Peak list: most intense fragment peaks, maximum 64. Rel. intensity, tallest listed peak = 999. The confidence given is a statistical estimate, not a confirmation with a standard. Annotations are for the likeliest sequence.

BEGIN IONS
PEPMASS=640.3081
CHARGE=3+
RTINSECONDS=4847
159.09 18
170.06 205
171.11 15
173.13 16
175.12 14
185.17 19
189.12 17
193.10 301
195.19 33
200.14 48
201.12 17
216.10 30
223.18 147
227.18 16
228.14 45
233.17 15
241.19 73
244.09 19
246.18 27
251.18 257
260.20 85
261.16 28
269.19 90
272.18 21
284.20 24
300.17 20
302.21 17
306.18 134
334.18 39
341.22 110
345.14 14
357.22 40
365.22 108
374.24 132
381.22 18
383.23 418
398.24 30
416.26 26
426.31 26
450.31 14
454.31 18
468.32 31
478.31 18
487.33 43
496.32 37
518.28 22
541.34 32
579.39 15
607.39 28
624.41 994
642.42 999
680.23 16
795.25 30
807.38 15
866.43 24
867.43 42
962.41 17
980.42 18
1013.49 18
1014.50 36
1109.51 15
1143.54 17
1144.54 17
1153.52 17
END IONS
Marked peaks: y(3) = 381.22; y(7) = 866.43; y(8) = 1013.49; b(2) = 334.18; a(1) = 193.10; a(2) = 306.18
Possible identities: {"[+57.0215]-YLVTNEEFGYQHSFK": "30%", "none of these": "70%"}

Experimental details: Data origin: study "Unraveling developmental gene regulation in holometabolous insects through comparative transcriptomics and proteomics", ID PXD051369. The sample was obtained from Bombyx mori. Conditions of this sample: material: whole animal; time: egg, freshly laid (white); stage: egg. The proteins had been digested by trypsin. Acquired on Orbitrap Exploris 480 with HCD.